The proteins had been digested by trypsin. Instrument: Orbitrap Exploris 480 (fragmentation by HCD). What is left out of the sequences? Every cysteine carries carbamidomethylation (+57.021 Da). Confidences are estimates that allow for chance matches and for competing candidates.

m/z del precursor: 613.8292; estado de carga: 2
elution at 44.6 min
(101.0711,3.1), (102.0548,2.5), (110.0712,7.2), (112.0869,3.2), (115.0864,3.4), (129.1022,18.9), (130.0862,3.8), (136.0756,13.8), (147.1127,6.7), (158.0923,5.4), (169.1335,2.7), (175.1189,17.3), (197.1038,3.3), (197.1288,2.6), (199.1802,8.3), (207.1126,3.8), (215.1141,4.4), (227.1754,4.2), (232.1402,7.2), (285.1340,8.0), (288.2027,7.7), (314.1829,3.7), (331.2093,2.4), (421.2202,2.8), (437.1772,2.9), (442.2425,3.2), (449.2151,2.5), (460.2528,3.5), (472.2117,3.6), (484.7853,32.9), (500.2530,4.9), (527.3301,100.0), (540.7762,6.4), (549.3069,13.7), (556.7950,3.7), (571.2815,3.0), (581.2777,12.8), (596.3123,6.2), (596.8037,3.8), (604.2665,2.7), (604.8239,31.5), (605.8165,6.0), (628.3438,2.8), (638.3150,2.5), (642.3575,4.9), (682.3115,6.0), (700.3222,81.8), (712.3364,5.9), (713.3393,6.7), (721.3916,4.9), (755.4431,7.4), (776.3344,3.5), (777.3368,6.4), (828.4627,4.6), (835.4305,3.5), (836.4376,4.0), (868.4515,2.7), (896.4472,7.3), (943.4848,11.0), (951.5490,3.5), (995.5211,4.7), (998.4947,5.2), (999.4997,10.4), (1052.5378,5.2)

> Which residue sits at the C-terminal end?
Residue: arginine (R).

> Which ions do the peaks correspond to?
m/z 175.12: y1 +R
m/z 232.14: y2 +G
m/z 331.21: y3 +V
m/z 527.33: y5 +PV
m/z 642.36: y6 +D
m/z 755.44: y7 +L
m/z 484.79: y9^2 +GR
m/z 549.31: y10^2 +E
m/z 472.21: b4
m/z 700.32: b6 +LD
m/z 896.45: b8 +PV
m/z 995.52: b9 +V
m/z 1052.54: b10 +G
m/z 158.09: y1-NH3
m/z 215.11: y2-NH3
m/z 314.18: y3-NH3
m/z 682.31: b6-H2O
m/z 102.05: a1
m/z 868.45: a8
m/z 604.82: p-H2O^2
m/z 169.13: int(PV-CO)
m/z 197.13: int(PV)
m/z 442.24: int(GRLD)
m/z 112.09: immonium R-NH3

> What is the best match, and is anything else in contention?
EEGRLDPVVGR
Probability correct: 99%

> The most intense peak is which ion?
The peak at m/z 527.3301 is y5: the last 5 residues (PVVGR), charge 1+.

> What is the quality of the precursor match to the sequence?
Theoretical m/z = 613.8280, thus error = +1.9 ppm.

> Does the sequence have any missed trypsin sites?
1, namely after R4.